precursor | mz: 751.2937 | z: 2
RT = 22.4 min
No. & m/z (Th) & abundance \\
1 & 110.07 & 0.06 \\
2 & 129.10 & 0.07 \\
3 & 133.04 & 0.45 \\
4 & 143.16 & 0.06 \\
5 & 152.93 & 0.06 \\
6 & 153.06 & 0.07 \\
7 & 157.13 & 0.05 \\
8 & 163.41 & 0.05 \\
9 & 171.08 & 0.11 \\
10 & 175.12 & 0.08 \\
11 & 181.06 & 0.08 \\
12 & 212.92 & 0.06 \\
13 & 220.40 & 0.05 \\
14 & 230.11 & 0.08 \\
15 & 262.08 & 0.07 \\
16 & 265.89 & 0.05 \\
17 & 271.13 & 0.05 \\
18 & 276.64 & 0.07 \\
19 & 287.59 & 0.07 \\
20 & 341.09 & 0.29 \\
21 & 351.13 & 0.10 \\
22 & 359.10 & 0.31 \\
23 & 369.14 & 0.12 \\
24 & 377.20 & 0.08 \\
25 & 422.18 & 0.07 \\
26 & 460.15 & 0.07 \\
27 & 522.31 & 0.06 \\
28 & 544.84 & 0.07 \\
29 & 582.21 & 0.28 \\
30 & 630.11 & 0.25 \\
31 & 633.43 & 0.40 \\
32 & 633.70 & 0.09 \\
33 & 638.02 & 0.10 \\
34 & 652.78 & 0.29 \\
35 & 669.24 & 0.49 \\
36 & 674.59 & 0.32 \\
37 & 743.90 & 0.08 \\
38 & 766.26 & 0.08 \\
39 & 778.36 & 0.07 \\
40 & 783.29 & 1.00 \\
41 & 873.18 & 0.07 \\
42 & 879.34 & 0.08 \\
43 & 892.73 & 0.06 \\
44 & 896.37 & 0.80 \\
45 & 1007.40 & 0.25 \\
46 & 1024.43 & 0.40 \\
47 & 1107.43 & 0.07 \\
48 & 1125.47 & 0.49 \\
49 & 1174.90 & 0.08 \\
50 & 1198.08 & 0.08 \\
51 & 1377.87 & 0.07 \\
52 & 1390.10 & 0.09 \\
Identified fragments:
y1 +R: 175.12
y3 +SC(cam): 422.18
y4 +C(cam): 582.21
y5 +S: 669.24
y6 +N: 783.29
y7 +I: 896.37
y8 +Q: 1024.43
y9 +T: 1125.47
y6-NH3: 766.26
y7-NH3: 879.34
y8-NH3: 1007.40
b3-H2O: 359.10
b4-H2O: 460.15
TQ internal: 230.11
C(cam)T internal: 262.08
immonium C(cam): 133.04
Likeliest peptide: ESC(cam)TQINSC(cam)SC(cam)R
Conf.: 99%
Modifications: carbamidomethylation on C3, carbamidomethylation on C9 and carbamidomethylation on C11
Elemental formula: C54H92N20O24S3
Calculated mass: 1500.5755 Da
Error: -1.8 ppm
Organism: Mytilus edulis
Specificity: one end was not made by the enzyme

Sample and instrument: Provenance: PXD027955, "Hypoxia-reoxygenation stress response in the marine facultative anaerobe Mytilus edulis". Species of origin: Mytilus edulis. Experimental condition: material: digestive gland mitochondria; extract: phosphoprotein enrichment; treatment: normoxic control. Proteins were cut into peptides with trypsin. The mass spectrometer used for acquisition was Q Exactive.